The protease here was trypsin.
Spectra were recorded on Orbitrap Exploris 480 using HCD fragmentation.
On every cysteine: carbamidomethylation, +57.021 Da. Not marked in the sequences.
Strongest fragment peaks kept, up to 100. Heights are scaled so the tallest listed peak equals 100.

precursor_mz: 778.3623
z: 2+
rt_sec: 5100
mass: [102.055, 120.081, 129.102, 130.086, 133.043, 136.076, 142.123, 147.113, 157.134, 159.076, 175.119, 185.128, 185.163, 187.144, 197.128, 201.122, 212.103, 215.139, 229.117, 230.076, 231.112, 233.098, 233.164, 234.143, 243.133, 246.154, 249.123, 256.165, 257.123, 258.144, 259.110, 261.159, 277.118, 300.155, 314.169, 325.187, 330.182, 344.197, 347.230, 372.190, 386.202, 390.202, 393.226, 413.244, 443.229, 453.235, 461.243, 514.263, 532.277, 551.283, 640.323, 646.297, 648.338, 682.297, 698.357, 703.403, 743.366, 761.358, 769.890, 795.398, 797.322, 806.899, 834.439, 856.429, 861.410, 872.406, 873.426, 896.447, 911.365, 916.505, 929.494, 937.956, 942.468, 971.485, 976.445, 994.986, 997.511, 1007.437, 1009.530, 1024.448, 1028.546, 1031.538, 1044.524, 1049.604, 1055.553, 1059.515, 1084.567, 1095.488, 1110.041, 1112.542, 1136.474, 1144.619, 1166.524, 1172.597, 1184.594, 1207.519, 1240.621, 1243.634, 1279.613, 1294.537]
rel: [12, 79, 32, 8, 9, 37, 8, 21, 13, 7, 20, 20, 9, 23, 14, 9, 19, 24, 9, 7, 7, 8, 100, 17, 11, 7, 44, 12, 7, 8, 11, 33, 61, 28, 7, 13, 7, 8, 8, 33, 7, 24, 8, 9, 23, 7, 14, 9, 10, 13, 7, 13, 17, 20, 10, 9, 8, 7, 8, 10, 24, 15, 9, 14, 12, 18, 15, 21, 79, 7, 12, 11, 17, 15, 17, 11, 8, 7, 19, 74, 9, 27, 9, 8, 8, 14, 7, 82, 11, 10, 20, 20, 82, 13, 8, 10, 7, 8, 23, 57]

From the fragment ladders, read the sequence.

With a charge of 2+, the precursor at m/z 778.3623 amounts to 1554.710 Da as a neutral molecule.

We read the y series from the C-terminus, starting from water plus a proton (19.018):
y1 175.119: +156.101 = R
y2 246.154: +71.035 = A
y3 393.226: +147.072 = F
y5 682.297: +289.071 = possibly C(+57.02) + E
y6 797.322: +115.025 = D
y7 911.365: +114.043 = N
y8 1024.448: +113.083 = L/I
y9 1095.488: +71.040 = A
y10 1166.524: +71.036 = A
y11 1279.613: +113.089 = L/I
From the last y ion to the intact peptide (MH+): 276.10 = possibly E + F

b ions: N-terminus first, starting mass one proton (1.007):
b2 277.118: +276.111 = possibly E + F
b3 390.202: +113.084 = L/I
b4 461.243: +71.041 = A
b5 532.277: +71.034 = A

Combined: [276.111]LAALND[289.071]FAR. These steps give only the mass of each gap. L = Leu or Ile.

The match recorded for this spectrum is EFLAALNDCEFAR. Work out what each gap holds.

- EF: calculated 276.111, observed 276.111
- C[Carbamidomethyl]E: calculated 289.073, observed 289.071
The whole peptide comes to 1554.714 Da, against 1554.710 measured.

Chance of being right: 99%
Explained peaks: 102.055 = a1; 120.081 = imm F; 133.043 = imm C(cam); 157.134 = internal LA-CO; 175.119 = y1; 185.128 = internal LA; 230.076 = internal ND; 246.154 = y2; 249.123 = a2; 256.165 = internal LAA; 259.110 = b2-H2O; 277.118 = b2; 372.190 = b3-H2O; 390.202 = b3; 393.226 = y3; 443.229 = b4-H2O; 461.243 = b4; 514.263 = b5-H2O; 532.277 = b5; 682.297 = y5; 797.322 = y6; 856.429 = b8-H2O; 911.365 = y7; 1007.437 = y8-NH3; 1024.448 = y8; 1095.488 = y9; 1166.524 = y10; 1279.613 = y11
Likely interfering peptide: FISACDYFFEQK, 2+, precursor 777.85. Ions: 147.113 = y1; 261.159 = b2; 551.283 = y4; 861.410 = y6; 976.445 = y7; 1136.474 = y8; 1294.537 = y10